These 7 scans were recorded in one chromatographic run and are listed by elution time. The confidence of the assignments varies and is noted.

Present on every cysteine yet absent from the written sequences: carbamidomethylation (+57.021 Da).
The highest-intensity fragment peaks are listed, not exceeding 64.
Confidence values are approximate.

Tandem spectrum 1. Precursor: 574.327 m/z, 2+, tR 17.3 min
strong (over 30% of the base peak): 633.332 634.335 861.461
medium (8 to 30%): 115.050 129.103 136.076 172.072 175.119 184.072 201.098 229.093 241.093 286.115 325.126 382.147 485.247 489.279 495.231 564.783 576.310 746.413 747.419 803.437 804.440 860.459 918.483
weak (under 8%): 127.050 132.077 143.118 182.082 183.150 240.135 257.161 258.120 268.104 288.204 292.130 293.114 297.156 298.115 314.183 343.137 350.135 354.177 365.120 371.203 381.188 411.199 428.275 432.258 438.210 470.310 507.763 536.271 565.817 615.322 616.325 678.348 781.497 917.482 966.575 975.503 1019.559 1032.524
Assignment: KVNKPLTGQY (favoured)
Assignments:
136.076	imm Y
182.082	y1+
292.130	y2-H2O+
293.114	y2-NH3+
350.135	y3-NH3+
470.310	b4+
565.817	parent-NH3++
678.348	y6+
781.497	b7+
966.575	b9+
1019.559	y9+

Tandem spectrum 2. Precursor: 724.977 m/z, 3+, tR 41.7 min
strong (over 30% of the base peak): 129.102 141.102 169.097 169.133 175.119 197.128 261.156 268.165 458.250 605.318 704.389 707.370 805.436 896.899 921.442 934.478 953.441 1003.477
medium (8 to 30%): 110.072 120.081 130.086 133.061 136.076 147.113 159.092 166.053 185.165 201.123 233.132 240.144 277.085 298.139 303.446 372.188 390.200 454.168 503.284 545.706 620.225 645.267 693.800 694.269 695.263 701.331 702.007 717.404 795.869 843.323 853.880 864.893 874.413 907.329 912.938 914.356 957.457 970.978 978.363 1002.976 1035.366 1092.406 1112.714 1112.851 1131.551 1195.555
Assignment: MRPEDM[Dioxidation]DAGGM[Oxidation]ETVFPWR (uncertain); M[Dioxidation]RPEDMDAGGM[Oxidation]ETVFPWR (outside chance)
Same sequence; the site is what is uncertain.
Assignments under the best match:
120.081	imm F
159.092	imm W
175.119	y1+
454.168	b7++
458.250	y3+
605.318	y4+
620.225	b11++
704.389	y5+
805.436	y6+
907.329	b7+
934.478	y7+
978.363	b8+
1092.406	b10+
1131.551	y10-CH4SO+
1195.555	y10+

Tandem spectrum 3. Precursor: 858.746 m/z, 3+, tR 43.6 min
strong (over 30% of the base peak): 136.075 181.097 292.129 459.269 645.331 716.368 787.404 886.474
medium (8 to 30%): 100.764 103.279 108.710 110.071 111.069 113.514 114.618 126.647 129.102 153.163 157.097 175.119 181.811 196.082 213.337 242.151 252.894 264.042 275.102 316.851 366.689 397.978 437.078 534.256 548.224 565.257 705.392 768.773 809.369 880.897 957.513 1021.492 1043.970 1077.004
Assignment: YQIEPALHDGDYSGAAVAAAN[Deamidated]GLNR (probable)
Modifications: deamidation on N21
Assignments:
110.071	imm H
136.075	imm Y
175.119	y1+
242.151	internal QI
275.102	b2-NH3+
292.129	b2+
459.269	y4+
534.256	b4+
645.331	y6+
716.368	y7+
787.404	y8+
809.369	b15++
886.474	y9+
957.513	y10+
1077.004	y22-NH3++

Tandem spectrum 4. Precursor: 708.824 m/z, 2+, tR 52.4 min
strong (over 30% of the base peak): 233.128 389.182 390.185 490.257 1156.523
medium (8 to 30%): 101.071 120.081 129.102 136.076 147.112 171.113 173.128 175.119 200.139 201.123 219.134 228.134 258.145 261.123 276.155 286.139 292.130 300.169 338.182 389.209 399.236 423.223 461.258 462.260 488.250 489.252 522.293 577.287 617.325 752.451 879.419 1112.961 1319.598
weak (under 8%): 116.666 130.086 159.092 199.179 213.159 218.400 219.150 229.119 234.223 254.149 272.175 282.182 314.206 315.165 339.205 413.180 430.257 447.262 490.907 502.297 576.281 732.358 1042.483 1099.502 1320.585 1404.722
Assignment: PYGGYFDDIVDR (secure)
Modifications: none
Assignments:
120.081	imm F
136.076	imm Y
175.119	y1+
233.128	a2+
261.123	b2+
389.209	y3+
502.297	y4+
617.325	y5+
732.358	y6+
879.419	y7+
1042.483	y8+
1099.502	y9+
1156.523	y10+
1319.598	y11+

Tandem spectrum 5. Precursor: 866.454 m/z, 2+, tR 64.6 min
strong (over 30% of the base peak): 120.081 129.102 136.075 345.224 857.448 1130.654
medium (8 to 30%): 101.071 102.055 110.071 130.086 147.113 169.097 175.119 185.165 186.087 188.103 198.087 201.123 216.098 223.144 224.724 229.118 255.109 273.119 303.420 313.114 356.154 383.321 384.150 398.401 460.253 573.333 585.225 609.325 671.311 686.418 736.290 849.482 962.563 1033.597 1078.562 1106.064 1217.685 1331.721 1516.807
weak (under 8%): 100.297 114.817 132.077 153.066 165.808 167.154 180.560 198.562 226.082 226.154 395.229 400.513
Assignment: QSGGANSPALYLLDGLR (secure)
Modifications: none
Specificity: one end was not made by the enzyme
Assignments:
101.071	a1+
136.075	imm Y
169.097	internal PA
175.119	y1+
186.087	internal AN
188.103	a2+
198.087	b2-H2O+
201.123	internal LD-CO
216.098	b2+
229.118	internal LD
255.109	b3-H2O+
273.119	b3+
313.114	b4-NH3+
345.224	y3+
384.150	b5-NH3+
460.253	y4+
573.333	y5+
585.225	b7-NH3+
686.418	y6+
849.482	y7+
857.448	parent-H2O++
962.563	y8+
1033.597	y9+
1130.654	y10+
1217.685	y11+
1331.721	y12+
1516.807	y15+

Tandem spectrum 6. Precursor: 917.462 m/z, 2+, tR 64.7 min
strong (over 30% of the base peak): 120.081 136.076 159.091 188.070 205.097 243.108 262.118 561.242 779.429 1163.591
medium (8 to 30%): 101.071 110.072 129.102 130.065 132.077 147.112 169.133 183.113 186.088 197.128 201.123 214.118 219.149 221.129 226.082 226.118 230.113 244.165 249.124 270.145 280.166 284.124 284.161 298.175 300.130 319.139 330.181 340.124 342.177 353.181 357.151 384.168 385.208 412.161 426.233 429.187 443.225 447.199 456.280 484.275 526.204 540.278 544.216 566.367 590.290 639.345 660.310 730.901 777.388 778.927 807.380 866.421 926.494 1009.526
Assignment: LSSPVTQNVTFVNQGGW (secure)
Modifications: none
Specificity: one end was not made by the enzyme
Assignments:
101.071	imm Q
120.081	imm F
159.091	imm W
183.113	b2-H2O+
201.123	b2+
205.097	y1+
243.108	internal QGG
262.118	y2+
270.145	b3-H2O+
280.166	internal PVT-H2O
284.161	internal SPV
298.175	internal PVT
300.130	internal NQG
319.139	y3+
342.177	internal QNV
357.151	internal NQGG
385.208	b4+
426.233	internal PVTQ
429.187	y4-H2O+
443.225	internal VTQN
447.199	y4+
456.280	a5+
484.275	b5+
540.278	internal PVTQN
544.216	y5-NH3+
561.242	y5+
639.345	internal PVTQNV
660.310	y6+
807.380	y7+
926.494	b9+
1009.526	b10-H2O+

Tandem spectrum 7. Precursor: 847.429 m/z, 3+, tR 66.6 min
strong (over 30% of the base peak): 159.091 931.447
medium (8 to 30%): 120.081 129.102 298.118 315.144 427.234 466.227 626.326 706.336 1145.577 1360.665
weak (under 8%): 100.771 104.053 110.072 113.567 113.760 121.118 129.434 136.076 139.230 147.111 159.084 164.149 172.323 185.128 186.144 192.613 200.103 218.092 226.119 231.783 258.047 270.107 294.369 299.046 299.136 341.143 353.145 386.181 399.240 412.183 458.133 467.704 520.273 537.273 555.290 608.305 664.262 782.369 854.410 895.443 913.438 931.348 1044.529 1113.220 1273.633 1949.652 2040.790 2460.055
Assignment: [Formyl]-VLWQAAGPDTISGATIPQGEQSTGK (uncertain)
Assignments:
129.102	y1-H2O+
147.111	y1+
159.091	imm W
200.103	internal QA
226.119	internal PQ
270.107	internal GPD
315.144	internal WQ
341.143	internal AGPD
386.181	internal WQA
399.240	a3+
412.183	internal PQGE
427.234	b3+
466.227	y9++
520.273	y5+
555.290	b4+
626.326	b5+
706.336	y7+
913.438	y9-H2O+
931.447	y9+
1044.529	y10+
1145.577	y11+
1273.633	y13+
1360.665	y14+

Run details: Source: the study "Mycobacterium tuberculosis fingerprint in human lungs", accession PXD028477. Organisms in this study: Homo sapiens and Mycobacterium tuberculosis H37Rv. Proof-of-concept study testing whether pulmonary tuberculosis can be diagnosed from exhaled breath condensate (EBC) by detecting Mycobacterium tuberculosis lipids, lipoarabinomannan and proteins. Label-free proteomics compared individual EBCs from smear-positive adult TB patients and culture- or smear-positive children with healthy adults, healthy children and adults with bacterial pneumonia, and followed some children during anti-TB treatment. Digested with trypsin. Instrument = Q Exactive HF-X.